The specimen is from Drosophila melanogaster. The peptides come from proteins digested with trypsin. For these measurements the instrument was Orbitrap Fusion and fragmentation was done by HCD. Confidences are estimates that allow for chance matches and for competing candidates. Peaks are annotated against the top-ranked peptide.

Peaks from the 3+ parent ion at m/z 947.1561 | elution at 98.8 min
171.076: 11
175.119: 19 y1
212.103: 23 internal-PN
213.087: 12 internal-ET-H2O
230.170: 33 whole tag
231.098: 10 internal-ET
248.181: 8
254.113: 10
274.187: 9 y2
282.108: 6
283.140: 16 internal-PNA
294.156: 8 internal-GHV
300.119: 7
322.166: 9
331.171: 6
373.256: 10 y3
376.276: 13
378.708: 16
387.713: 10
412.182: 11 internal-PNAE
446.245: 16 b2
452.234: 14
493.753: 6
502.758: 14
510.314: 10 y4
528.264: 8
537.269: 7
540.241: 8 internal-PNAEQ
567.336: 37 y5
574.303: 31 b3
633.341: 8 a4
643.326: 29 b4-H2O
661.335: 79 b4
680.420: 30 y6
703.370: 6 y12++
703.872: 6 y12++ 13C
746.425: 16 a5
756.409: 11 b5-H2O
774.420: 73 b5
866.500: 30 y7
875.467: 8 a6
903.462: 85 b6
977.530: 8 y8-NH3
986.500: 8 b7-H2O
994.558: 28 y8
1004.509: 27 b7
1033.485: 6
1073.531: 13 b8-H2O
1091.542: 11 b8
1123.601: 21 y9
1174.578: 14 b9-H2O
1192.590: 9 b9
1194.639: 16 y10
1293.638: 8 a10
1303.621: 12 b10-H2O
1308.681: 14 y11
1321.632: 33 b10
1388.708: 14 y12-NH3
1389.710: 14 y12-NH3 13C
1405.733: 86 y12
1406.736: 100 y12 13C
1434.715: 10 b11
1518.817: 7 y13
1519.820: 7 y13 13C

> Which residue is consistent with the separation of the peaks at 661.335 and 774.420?
With a residue mass of 113.084, leucine or isoleucine (L/I) matches the gap of 113.085.

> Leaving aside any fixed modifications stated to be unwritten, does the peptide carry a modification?
Yes. The peptide carries the following: a TMT 6/10/11-plex tag on the N-terminus.

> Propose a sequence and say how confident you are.
[+229.1629]-SEQSIETSTELPNAEQWLGHVVR
Chance of being right: 0.99

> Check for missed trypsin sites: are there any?
None.

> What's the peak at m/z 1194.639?
The signal at m/z 1194.639 is annotated y10: the last 10 residues (AEQWLGHVVR), charge 1+.

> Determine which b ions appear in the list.
b2, b3, b4, b5, b6, b7, b8, b9, b10 and b11.

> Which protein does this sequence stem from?
Protein numb (numb, P16554), residues 444 to 466.